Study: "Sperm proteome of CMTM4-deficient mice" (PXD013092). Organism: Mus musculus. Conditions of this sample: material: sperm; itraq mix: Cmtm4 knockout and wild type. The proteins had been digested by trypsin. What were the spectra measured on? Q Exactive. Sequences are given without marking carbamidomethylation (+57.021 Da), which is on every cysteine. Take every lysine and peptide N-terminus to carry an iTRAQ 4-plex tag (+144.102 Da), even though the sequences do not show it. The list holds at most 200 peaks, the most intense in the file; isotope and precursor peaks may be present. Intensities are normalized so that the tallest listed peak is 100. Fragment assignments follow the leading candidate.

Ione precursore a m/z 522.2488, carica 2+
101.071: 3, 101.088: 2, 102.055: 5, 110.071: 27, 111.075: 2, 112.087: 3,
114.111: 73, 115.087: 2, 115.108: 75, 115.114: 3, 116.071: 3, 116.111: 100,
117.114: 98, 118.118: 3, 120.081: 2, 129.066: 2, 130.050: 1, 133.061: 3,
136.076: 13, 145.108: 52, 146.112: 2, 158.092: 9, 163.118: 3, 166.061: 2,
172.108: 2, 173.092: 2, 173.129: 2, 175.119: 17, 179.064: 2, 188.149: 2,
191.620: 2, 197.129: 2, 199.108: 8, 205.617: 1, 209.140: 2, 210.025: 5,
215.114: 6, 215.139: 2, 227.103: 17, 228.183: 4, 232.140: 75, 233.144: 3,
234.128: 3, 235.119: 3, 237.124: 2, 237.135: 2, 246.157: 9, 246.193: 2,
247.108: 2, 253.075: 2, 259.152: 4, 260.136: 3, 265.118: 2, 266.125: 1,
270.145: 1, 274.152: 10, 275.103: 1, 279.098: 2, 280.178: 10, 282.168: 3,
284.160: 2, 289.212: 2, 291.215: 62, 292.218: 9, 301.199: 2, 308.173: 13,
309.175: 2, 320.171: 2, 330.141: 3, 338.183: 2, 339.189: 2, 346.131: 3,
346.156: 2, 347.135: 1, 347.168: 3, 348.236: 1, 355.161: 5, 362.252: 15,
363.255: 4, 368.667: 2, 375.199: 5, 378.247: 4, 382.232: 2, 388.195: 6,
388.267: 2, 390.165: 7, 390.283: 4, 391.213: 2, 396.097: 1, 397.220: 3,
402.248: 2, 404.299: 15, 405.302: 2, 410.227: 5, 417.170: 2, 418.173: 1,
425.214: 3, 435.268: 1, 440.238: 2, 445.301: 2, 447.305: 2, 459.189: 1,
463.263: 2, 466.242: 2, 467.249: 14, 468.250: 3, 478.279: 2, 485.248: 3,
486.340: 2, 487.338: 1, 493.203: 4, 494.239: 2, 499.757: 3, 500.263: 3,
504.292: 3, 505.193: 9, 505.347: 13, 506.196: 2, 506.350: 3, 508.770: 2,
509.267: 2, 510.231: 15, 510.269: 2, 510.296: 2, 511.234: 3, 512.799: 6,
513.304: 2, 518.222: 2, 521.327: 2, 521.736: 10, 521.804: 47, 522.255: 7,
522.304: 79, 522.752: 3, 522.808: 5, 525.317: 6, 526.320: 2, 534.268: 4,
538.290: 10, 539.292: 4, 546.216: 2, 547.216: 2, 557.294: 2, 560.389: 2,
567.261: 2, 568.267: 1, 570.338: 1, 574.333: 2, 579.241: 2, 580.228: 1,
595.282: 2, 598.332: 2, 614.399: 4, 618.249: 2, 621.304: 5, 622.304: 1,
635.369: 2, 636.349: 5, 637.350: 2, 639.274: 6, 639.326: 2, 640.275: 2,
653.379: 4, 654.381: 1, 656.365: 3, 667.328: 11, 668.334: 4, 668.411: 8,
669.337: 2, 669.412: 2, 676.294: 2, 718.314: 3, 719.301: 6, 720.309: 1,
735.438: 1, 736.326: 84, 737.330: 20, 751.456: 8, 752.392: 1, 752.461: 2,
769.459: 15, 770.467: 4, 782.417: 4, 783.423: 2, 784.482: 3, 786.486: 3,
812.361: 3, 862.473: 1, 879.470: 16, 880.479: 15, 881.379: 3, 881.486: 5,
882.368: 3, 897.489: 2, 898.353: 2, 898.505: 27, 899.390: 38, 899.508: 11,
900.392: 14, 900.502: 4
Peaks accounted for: 116.111 -> tag reporter | 117.114 -> tag reporter | 736.326 -> y6 | 232.140 -> y2 | 115.108 -> tag reporter | 114.111 -> tag reporter | 145.108 -> tag ion | 737.330 -> y6 iso1 | 175.119 -> y1 | 510.231 -> y4 | 136.076 -> Imm-Y | 308.173 -> b1 | 280.178 -> a1 | 158.092 -> y1-NH3 | 505.193 -> internal-PEYD | 390.165 -> internal-PEY | 639.274 -> y5 | 215.114 -> y2-NH3 | 719.301 -> y6-NH3 | 102.055 -> Imm-E | 534.268 -> b3 | 493.203 -> y4-NH3 | 115.114 -> tag reporter | 233.144 -> y2 iso1 | 330.141 -> y3-NH3 | 511.234 -> y4 iso1 | 347.168 -> y3 | 812.361 -> b5 | 718.314 -> y6-H2O | 118.118 -> tag reporter iso1 | 112.087 -> Imm-R-NH3 | 368.667 -> y6 2+ | 506.196 -> internal-PEYD iso1 | 640.275 -> y5 iso1 | 309.175 -> b1 iso1 | 146.112 -> tag ion iso1 | 247.108 -> y4-NH3 2+ | 720.309 -> y6-NH3 iso1
Best candidate: YPEYDGR
Probability correct: 99%
Alternative assignments: none
Mass error: -1.1 ppm
Intensity explained: 47%
Bond coverage: 6 of 6
Stretches of unproven order: none